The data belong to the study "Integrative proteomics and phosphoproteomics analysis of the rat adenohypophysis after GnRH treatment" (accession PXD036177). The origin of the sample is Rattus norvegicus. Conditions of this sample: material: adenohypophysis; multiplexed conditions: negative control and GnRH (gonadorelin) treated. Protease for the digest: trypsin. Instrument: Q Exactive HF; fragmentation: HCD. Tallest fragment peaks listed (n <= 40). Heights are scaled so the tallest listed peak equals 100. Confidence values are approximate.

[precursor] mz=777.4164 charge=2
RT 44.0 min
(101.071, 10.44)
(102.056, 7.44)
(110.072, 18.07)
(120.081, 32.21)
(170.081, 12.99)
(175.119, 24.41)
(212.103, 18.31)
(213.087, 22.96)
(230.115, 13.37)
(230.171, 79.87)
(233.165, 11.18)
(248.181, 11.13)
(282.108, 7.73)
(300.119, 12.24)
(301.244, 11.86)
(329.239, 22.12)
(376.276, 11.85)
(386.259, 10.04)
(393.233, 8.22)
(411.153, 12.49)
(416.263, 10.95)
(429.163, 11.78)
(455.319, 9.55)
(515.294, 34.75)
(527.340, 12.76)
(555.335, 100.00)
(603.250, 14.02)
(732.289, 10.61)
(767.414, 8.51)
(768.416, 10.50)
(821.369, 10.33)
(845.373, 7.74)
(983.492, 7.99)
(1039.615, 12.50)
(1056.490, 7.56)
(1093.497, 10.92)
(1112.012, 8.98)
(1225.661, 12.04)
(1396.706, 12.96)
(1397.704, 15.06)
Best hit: (tmt)-YC(cam)LELTEAGLR [strong]
Modifications: a TMT 6/10/11-plex tag on the N-terminus and carbamidomethylation on C2
Calculated monoisotopic mass: 1552.8122 Da
Mass error: +3.9 ppm
Bond coverage: 3 of 10
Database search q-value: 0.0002
Residues the ladder does not order: C2-E7, A8-L10
Fragment annotation:
mz,ion
230.171,tag ion
175.119,y(1)
416.263,y(4)
768.416,precursor-H2O++
393.233,b(1)
102.056,imm. E